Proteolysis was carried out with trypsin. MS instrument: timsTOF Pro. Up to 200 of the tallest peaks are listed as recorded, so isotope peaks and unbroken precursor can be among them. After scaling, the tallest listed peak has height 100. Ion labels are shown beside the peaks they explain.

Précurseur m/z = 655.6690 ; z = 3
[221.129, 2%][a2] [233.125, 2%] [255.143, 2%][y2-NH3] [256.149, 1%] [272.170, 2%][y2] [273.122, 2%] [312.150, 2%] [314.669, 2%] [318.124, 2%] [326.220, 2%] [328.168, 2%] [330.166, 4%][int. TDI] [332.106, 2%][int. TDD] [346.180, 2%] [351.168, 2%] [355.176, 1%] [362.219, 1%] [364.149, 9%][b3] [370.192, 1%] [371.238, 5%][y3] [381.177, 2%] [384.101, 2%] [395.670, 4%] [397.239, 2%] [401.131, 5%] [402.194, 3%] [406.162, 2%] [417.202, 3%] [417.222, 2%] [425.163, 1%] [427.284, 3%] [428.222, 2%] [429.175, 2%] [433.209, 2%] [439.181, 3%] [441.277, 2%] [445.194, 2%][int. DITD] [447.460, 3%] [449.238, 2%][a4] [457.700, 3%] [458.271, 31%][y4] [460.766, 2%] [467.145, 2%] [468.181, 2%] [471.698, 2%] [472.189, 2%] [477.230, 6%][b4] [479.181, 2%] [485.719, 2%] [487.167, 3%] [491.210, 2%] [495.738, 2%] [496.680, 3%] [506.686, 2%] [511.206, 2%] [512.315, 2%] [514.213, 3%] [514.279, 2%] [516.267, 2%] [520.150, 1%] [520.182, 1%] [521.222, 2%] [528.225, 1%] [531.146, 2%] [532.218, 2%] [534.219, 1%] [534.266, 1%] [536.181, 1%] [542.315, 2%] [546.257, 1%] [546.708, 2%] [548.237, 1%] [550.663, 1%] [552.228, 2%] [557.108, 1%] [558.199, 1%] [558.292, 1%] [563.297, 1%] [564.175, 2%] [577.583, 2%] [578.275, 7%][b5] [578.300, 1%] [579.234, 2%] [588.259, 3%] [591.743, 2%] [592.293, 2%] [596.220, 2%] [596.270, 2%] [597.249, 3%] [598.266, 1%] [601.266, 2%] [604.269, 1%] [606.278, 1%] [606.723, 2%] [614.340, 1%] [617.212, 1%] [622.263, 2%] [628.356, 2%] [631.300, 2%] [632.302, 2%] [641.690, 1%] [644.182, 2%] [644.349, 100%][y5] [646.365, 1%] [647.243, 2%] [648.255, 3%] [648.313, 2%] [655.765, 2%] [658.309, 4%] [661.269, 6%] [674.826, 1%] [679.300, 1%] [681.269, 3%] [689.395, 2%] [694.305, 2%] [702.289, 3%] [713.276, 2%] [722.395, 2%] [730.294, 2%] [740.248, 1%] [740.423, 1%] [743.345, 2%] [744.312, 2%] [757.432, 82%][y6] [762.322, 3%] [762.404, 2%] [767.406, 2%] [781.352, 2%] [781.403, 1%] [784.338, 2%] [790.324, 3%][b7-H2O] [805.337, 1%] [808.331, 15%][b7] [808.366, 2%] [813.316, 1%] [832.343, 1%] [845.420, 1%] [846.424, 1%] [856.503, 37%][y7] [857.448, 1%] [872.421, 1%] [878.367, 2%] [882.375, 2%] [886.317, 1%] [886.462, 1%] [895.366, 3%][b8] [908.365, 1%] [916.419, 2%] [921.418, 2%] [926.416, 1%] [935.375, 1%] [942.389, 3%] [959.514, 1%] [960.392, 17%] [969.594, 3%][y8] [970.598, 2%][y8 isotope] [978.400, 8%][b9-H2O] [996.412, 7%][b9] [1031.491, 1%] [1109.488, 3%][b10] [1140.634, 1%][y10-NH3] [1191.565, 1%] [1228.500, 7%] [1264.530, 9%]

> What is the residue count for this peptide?
It contains 17 residues.

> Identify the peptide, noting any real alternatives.
1. FTDITDDSTLVIWSVPR, 0.99

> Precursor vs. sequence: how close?
Calculated m/z: 655.6703; error: -2.0 ppm.